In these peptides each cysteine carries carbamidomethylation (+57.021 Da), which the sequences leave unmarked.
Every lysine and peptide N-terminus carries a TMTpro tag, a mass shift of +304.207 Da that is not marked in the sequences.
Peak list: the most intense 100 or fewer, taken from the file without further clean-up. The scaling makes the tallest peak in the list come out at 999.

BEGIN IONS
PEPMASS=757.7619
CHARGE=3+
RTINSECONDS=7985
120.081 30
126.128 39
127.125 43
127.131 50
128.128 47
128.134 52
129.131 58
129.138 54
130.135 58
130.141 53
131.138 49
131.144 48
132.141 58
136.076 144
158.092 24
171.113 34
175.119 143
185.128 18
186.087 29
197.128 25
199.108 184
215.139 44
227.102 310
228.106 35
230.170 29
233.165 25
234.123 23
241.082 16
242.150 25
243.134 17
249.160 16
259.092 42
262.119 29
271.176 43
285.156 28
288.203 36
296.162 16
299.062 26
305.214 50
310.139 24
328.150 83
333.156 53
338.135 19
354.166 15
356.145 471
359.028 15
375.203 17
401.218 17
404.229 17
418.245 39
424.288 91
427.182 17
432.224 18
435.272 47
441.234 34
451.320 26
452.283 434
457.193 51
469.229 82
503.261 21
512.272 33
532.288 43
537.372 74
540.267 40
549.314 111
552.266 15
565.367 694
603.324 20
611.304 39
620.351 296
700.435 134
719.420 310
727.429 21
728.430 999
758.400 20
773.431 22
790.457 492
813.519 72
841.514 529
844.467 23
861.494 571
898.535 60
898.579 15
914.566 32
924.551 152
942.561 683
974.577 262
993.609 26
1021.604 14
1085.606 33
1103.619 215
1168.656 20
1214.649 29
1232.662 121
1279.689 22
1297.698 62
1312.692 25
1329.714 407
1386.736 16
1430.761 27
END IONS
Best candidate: FIYITPEELAAVANFIR
Estimated probability: 0.99
Also possible: nothing close
Modifications: only the fixed ones | Chemical formula: C102[13C]7H168N22[15N]2O28 | Monoisotopic mass: 2270.2635 Da | Mass error: +0.1 ppm | Explained intensity: 96% | Protein match: DDRGK domain-containing protein 1 (Ddrgk1, Q80WW9) | Position in protein: 269-285 | Species: Mus musculus | Order taken from the database: none
Labelled peaks: 120.081 -> imm. F, 126.128 -> reporter ion, 127.125 -> reporter ion, 127.131 -> reporter ion, 128.128 -> reporter ion, 128.134 -> reporter ion, 129.131 -> reporter ion, 129.138 -> reporter ion, 130.135 -> reporter ion, 130.141 -> reporter ion, 131.138 -> reporter ion, 131.144 -> reporter ion, 132.141 -> reporter ion, 136.076 -> imm. Y, 158.092 -> y1-NH3+, 171.113 -> int AV, 175.119 -> y1+, 185.128 -> int LA, 186.087 -> int AN, 197.128 -> int IT-H2O, 199.108 -> int TP, 215.139 -> int IT, 227.102 -> int PE, 228.106 -> int PE 13C, 234.123 -> int NF-CO, 241.082 -> int EE-H2O, 242.150 -> int AAV, 243.134 -> int EL, 259.092 -> int EE, 262.119 -> int NF, 271.176 -> y2-NH3+, 285.156 -> int VAN, 288.203 -> y2+, 305.214 -> whole tag, 310.139 -> int TPE-H2O, 328.150 -> int TPE, 333.156 -> int ANF, 338.135 -> int PEE-H2O, 356.145 -> int PEE, 375.203 -> int NFI, 418.245 -> y3-NH3+, 424.288 -> a1+, 432.224 -> int VANF, 435.272 -> y3+, 441.234 -> int ITPE, 452.283 -> b1+, 457.193 -> int TPEE, 469.229 -> int PEEL, 532.288 -> y4-NH3+, 537.372 -> a2+, 540.267 -> int PEELA, 549.314 -> y4+, 565.367 -> b2+, 603.324 -> y5-NH3+, 611.304 -> int PEELAA, 620.351 -> y5+, 700.435 -> a3+, 719.420 -> y6+, 728.430 -> b3+, 773.431 -> y7-NH3+, 790.457 -> y7+, 813.519 -> a4+, 841.514 -> b4+, 844.467 -> y8-NH3+, 861.494 -> y8+, 914.566 -> a5+, 924.551 -> b5-H2O+, 942.561 -> b5+, 974.577 -> y9+, 1021.604 -> b6-H2O+, 1085.606 -> y10-H2O+, 1103.619 -> y10+, 1168.656 -> b7+, 1214.649 -> y11-H2O+, 1232.662 -> y11+, 1279.689 -> b8-H2O+, 1297.698 -> b8+, 1312.692 -> y12-NH3+, 1329.714 -> y12+, 1430.761 -> y13+

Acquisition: The sample was taken from Mus musculus. Sample conditions: material: chondrocytes; extract: total protein (unenriched); fraction: 08. Protein digestion was performed with trypsin. For these measurements the instrument was Orbitrap Fusion Lumos.